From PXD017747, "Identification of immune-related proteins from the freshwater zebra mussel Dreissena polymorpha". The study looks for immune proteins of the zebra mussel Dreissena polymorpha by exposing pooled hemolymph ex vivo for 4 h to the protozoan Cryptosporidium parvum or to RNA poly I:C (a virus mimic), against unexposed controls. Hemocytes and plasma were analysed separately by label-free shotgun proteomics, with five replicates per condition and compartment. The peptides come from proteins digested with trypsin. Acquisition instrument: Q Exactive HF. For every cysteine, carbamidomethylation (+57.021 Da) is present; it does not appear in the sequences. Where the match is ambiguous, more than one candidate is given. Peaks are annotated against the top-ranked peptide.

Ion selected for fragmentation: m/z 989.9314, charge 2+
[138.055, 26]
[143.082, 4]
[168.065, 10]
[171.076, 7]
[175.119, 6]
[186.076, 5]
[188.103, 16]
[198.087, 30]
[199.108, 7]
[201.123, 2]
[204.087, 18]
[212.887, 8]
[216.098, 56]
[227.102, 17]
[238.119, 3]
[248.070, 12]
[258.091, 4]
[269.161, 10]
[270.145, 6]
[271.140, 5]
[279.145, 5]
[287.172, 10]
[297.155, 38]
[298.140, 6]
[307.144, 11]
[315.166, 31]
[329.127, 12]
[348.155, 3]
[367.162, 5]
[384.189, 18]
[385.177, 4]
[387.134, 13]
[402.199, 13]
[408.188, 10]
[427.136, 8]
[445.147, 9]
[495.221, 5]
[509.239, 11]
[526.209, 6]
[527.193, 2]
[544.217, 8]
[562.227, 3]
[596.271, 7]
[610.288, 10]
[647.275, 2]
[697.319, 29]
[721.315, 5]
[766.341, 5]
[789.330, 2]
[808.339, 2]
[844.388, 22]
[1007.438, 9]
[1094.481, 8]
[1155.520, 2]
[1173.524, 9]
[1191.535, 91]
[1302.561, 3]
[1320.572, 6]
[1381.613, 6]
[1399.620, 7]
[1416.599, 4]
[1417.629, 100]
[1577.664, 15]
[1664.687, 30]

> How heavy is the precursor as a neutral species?
The calculation (m/z − 1.00728) × 2 returns 1977.848 Da.

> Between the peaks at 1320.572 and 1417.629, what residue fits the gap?
The separation is 97.057, consistent with proline (P) at residue mass 97.053.

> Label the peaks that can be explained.
a2	188.103
b2-H2O	198.087
internal PE-CO	199.108
internal TV	201.123
b2	216.098
internal PE	227.102
internal SC	248.070
internal CP	258.091
a3	287.172
b3-H2O	297.155
b3-NH3	298.140
y2	307.144
b3	315.166
internal PSY	348.155
b4-H2O	384.189
b4-NH3	385.177
internal CPE	387.134
b4	402.199
y3	408.188
y8-H2O²⁺	495.221
y4	509.239
b5-H2O	544.217
b5	562.227
y10²⁺	596.271
y5	610.288
y6	697.319
internal PEPSYF	721.315
y13²⁺	789.330
y7	844.388
y8	1007.438
y9	1094.481
y10-H2O	1173.524
y10	1191.535
y11-H2O	1302.561
y11	1320.572
y12-H2O	1399.620
y12	1417.629
y13	1577.664
y14	1664.687

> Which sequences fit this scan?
{"NTVSCPEPSYFSTTTCK": "high"}

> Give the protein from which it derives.
Platelet-derived growth factor (PDGF) family profile domain-containing protein (DPMN_116218, A0A9D4QTC7), residues 218 to 234.